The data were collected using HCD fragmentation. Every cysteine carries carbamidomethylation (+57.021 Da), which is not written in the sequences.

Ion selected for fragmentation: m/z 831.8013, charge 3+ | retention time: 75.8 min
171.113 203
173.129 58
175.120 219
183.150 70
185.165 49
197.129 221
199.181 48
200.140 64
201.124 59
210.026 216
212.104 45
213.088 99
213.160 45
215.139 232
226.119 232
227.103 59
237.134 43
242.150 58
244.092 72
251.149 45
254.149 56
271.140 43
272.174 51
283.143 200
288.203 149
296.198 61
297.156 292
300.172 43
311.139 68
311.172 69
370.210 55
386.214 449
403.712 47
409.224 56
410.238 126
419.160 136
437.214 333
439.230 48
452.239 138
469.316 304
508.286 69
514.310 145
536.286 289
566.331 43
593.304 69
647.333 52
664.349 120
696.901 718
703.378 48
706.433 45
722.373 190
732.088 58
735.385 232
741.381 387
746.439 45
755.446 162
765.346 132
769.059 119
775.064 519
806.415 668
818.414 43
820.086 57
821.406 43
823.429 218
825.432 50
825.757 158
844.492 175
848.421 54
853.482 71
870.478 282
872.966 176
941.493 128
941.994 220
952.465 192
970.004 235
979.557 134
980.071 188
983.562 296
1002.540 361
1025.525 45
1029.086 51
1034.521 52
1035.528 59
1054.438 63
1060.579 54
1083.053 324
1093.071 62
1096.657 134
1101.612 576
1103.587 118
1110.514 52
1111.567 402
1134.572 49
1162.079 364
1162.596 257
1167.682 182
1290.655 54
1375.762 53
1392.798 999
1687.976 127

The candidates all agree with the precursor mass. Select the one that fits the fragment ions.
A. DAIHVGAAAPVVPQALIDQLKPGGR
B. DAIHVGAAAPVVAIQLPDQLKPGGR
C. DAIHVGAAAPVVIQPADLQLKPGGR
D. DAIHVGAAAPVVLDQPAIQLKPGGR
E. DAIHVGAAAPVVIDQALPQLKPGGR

DAIHVGAAAPVVPQALIDQLKPGGR, choice A.

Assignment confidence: 0.99
Identified fragments: 175.120 y1 | 197.129 int. PV | 212.104 int. PGG | 226.119 int. PQ | 237.134 int. HV | 242.150 int. QL | 244.092 int. DQ | 251.149 int. IH | 271.140 int. GAAA | 296.198 int. PVV | 297.156 b6++ | 311.172 int. AAAP | 386.214 y4 | 403.712 b9++ | 410.238 int. PQAL | 437.214 b4 | 452.239 b10++ | 508.286 a5 | 514.310 y5 | 536.286 b5 | 593.304 b6 | 664.349 b7 | 696.901 y13++ | 732.088 y22+++ | 735.385 b8 | 746.439 y14++ | 755.446 y7 | 806.415 b9 | 844.492 y16++ | 870.478 y8 | 979.557 y20++ | 983.562 y9 | 1002.540 b11 | 1029.086 y21++ | 1096.657 y10 | 1101.612 b12 | 1167.682 y11 | 1375.762 y13-NH3 | 1392.798 y13 | 1687.976 y16